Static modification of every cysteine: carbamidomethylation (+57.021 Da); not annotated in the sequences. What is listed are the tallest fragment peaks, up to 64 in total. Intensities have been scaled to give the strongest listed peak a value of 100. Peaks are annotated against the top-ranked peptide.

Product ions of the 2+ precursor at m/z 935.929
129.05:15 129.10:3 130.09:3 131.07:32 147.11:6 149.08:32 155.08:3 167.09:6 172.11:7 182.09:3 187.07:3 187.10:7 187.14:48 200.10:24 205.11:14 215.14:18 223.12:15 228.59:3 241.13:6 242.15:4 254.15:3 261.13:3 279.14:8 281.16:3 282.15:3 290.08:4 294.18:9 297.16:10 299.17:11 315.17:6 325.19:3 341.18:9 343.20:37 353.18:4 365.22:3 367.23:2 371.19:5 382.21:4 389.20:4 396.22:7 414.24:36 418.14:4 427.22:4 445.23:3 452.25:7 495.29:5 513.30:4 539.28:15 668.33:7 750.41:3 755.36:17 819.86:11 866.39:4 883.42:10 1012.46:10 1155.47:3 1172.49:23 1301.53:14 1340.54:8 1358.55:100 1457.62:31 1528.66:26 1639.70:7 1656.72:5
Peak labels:
y_1 +K: 147.11
y_2 +F: 294.18
y_3 +A: 365.22
y_4 +S: 452.25
y_5 +S: 539.28
y_6 +E: 668.33
y_7 +S: 755.36
y_8 +Q: 883.42
y_9 +E: 1012.46
y_10 +C: 1172.49
y_11 +E: 1301.53
y_12 +G: 1358.55
y_13 +V: 1457.62
y_14 +A: 1528.66
y_15 +Q: 1656.72
b_2 +TI: 215.14
b_3 +Q: 343.20
b_4 +A: 414.24
b_5 +V: 513.30
y_1-H2O: 129.10
y_1-NH3: 130.09
y_8-NH3: 866.39
y_10-NH3: 1155.47
y_12-H2O: 1340.54
y_15-NH3: 1639.70
y_15-H2O++: 819.86
b_3-H2O: 325.19
b_4-H2O: 396.22
b_5-H2O: 495.29
a_2: 187.14
int QA-CO: 172.11
int GE: 187.07
int QA: 200.10
int IQ: 242.15
int EC: 290.08
int QAV: 299.17
int CEQ: 418.14
Top hit: TIQAVGECEQSESSAFK [confident]
Share of listed intensity explained: 72% | Cleavages seen: 15 of 16 | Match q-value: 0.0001 | Source protein: Coiled-coil domain-containing protein 77 (CCDC77, Q9BR77) | Protein positions: 177-193 | Protein's organism: Homo sapiens | Measured neutral mass: 1869.843 Da

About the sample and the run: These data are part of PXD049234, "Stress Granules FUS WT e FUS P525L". The sample was taken from Homo sapiens. Experimental condition: material: stress granule immunoprecipitate; genotype: FUS wild type; treatment: anti-GFP pull-down (GFP-G3BP1); stress: sodium arsenite 0.5 mM. Proteins were proteolysed with trypsin. MS2 spectra: HCD, acquired on Orbitrap Exploris 480.